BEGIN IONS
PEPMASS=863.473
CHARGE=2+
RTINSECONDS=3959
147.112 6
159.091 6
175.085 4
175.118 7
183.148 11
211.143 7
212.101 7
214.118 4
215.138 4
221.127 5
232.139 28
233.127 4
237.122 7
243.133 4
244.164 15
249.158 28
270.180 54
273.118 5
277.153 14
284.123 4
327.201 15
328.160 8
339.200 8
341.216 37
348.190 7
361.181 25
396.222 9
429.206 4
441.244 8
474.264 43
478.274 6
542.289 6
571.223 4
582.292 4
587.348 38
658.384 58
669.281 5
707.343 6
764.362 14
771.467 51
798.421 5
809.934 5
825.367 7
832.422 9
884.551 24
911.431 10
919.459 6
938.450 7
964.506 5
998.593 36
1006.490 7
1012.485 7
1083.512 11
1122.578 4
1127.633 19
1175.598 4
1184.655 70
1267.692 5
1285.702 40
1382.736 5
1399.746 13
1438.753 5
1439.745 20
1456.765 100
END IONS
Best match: LK[Formyl]GNTGENLLALLEGR
Confidence: 85%
Also possible: none in contention
Mods: formylation on K2; Calculated monoisotopic mass: 1724.9421 Da; Share of listed intensity explained: 75%; Bond coverage: 14 of 15; Precursor neutral mass: 1724.931 Da; Order not shown by the fragments: L1-K2
Assigned peaks: y1 at 175.118 | int. K[Formyl]G at 214.118 | int. LE-CO at 215.138 | y2 at 232.139 | int. LE at 243.133 | b2 at 270.180 | int. GNT at 273.118 | b3 at 327.201 | int. K[Formyl]GN at 328.160 | int. NLL at 341.216 | y3 at 361.181 | int. K[Formyl]GNT at 429.206 | b4 at 441.244 | y4 at 474.264 | b5 at 542.289 | y5 at 587.348 | y6 at 658.384 | y7 at 771.467 | y15-NH3(2+) at 798.421 | b8-NH3 at 825.367 | y8 at 884.551 | b9-NH3 at 938.450 | y9 at 998.593 | b11-NH3 at 1122.578 | y10 at 1127.633 | y11 at 1184.655 | y12-H2O at 1267.692 | y12 at 1285.702 | y13 at 1399.746 | y14-H2O at 1438.753 | y14-NH3 at 1439.745 | y14 at 1456.765

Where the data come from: Cleavage enzyme: trypsin. These are HCD spectra acquired on Orbitrap Fusion Lumos.